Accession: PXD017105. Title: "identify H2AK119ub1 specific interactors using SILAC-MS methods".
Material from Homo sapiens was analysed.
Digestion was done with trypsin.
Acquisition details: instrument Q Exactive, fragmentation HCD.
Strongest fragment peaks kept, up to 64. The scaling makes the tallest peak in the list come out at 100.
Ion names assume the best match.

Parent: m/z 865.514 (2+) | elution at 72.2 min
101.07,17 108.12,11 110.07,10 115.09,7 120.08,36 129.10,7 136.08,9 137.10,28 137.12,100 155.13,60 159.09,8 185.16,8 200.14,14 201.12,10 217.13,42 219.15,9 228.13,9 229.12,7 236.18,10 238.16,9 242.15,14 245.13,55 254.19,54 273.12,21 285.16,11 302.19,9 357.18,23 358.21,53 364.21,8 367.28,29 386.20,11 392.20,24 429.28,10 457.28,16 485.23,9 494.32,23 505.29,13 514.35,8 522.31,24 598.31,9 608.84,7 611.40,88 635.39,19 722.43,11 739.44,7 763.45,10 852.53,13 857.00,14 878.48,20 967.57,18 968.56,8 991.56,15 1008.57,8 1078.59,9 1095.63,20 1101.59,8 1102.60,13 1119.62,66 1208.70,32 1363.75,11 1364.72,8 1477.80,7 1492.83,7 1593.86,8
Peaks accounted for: 155.13 (y1); 254.19 (y2); 367.28 (y3); 514.35 (y4); 611.40 (y5); 852.53 (y7); 967.57 (y8); 1095.63 (y9); 1208.70 (y10); 1492.83 (y13); 238.16 (b2); 522.31 (b5); 635.39 (b6); 763.45 (b7); 878.48 (b8); 991.56 (b9); 1119.62 (b10); 608.84 (b11 2+); 1363.75 (b12); 137.12 (y1-H2O); 236.18 (y2-H2O); 722.43 (y6-NH3); 1078.59 (y9-NH3); 392.20 (b4-NH3); 505.29 (b5-NH3); 1101.59 (b10-H2O); 1102.60 (b10-NH3); 494.32 (a5); 857.00 (precursor-NH3 2+); 200.14 (internal NI-CO); 201.12 (internal DL-CO); 217.13 (internal PF-CO); 228.13 (internal NI); 229.12 (internal DL); 242.15 (internal LQ); 245.13 (internal PF); 273.12 (internal TGN); 357.18 (internal LQD); 358.21 (internal PFL); 386.20 (internal TGNI); 457.28 (internal PFLV); 485.23 (internal QDLQ); 101.07 (Imm-Q); 120.08 (Imm-F)
Candidate: K[Label:13C(6)15N(2)]TGNILQDLQPFLVK[Label:13C(6)15N(2)]
Probability: 99%
PTMs: a heavy SILAC label on K1 and a heavy SILAC label on K15; Formula: C67[13C]12H132N16[15N]4O22; Explained intensity: 85%; Precursor neutral mass: 1729.013 Da; Order not fixed by the main ion series: K1-T2, G3-I5